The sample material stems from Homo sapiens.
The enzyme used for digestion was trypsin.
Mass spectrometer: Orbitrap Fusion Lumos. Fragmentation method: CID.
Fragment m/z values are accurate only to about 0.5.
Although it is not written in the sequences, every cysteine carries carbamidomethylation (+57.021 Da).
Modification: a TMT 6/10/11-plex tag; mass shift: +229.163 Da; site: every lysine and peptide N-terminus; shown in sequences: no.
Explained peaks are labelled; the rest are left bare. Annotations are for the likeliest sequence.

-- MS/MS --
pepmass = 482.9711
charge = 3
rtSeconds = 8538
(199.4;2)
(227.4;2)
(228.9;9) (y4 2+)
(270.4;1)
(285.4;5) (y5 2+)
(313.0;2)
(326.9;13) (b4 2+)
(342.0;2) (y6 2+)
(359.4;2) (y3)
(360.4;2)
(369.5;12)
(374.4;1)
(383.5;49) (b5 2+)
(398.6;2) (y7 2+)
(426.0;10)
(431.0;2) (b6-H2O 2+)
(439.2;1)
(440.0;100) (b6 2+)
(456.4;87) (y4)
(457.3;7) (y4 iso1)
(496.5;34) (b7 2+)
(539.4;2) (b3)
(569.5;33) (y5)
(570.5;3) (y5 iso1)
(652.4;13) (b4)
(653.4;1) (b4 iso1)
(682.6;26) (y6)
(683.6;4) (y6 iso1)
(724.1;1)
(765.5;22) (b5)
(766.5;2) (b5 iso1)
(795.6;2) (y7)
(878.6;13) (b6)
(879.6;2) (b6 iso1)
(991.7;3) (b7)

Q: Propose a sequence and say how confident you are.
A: HGDLLLLPALR
Estimated confidence: 99%

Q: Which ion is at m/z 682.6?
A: mz=682.6; ion=y6; description=the last 6 residues (LLPALR), charge 1+

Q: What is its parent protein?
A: Beta-1,3-galactosyltransferase 6 (B3GALT6, Q96L58), residues 116 to 126.

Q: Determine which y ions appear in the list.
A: y3, y4, y5, y6 and y7.

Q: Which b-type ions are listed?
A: b3, b4, b5, b6 and b7.